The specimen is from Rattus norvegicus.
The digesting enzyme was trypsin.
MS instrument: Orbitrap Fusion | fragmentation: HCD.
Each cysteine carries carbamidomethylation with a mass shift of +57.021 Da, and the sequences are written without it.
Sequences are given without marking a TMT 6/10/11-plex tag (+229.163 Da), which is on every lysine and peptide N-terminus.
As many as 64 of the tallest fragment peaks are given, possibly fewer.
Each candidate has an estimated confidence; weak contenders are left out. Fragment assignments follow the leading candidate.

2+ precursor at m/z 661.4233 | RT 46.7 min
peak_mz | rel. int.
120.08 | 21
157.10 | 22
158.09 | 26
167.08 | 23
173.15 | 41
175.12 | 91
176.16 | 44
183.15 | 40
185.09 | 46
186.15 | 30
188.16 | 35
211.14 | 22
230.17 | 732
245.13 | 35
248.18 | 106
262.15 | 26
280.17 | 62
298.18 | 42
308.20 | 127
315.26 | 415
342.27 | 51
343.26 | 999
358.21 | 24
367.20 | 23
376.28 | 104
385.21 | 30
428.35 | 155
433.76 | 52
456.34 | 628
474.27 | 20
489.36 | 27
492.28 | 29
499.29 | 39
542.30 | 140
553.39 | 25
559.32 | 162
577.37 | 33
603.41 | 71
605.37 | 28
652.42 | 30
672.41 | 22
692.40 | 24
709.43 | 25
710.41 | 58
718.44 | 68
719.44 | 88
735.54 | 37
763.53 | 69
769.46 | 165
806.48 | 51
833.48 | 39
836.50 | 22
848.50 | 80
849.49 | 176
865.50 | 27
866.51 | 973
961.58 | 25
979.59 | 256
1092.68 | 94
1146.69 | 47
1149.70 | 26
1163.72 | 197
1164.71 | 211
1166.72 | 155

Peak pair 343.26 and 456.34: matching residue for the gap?
For a gap of 113.08, the match is leucine or isoleucine (L/I), with residue mass 113.08.

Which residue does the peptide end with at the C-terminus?
R, arginine.

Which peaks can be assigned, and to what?
157.10: internal PS-CO
158.09: y1-NH3
167.08: internal PS-H2O
175.12: y1
183.15: internal IP-CO
185.09: internal PS
211.14: internal IP
230.17: cleaved tag
245.13: y2-NH3
262.15: y2
280.17: y5^2
298.18: internal IPS
308.20: internal IPP
315.26: a1
343.26: b1
358.21: y3-NH3
385.21: internal PSIS
428.35: a2
433.76: y8^2
456.34: b2
492.28: internal PPIPS
542.30: y5-NH3
553.39: b3
559.32: y5
605.37: internal PPIPSI
652.42: parent-H2O^2
672.41: y6
735.54: a5
763.53: b5
769.46: y7
848.50: y8-H2O
849.49: y8-NH3
866.51: y8
961.58: y9-H2O
979.59: y9

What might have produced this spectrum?
1) LIPPIPSISR, confident, 99%

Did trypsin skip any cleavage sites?
None were missed.

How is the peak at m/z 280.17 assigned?
Ion y5^2 is the peak at m/z 280.17: the last 5 residues (PSISR), charge 2+.